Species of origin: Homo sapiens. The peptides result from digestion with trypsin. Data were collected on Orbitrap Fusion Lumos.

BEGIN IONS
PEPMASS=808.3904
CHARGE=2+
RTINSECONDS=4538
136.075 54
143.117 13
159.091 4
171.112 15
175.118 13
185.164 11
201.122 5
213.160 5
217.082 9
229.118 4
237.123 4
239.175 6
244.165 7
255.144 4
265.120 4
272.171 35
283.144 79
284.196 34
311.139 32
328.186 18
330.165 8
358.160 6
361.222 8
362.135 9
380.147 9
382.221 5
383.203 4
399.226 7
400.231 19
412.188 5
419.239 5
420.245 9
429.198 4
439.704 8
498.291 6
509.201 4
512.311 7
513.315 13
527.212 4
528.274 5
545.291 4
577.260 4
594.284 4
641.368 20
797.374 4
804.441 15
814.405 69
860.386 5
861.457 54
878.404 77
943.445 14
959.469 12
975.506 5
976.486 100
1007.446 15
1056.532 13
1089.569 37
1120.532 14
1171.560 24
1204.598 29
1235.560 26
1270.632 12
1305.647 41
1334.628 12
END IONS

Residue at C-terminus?
Arginine, R.

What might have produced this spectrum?
FYTDLN[Deamidated]GYQIQPR
Match confidence: confident, 99%

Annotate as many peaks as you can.
y8 (976.486); a2 (283.144); Y immonium (136.075); y7 (861.457); y11 (1305.647); y9 (1089.569); y2 (272.171); b2 (311.139); y10 (1204.598); y5 (641.368); y3 (400.231); y6 (804.441); y4 (513.315); y1 (175.118); y8-NH3 (959.469); int YTD-H2O (362.135); int YTD (380.147); int TD (217.082); int TDL (330.165); y3-H2O (382.221); b3 (412.188); int DL-CO (201.122); y2-NH3 (255.144); int YT (265.120); y10-NH3^2+ (594.284); b4-H2O (509.201); y3-NH3 (383.203); int YT-CO (237.123); int DL (229.118); y9^2+ (545.291); b4 (527.212)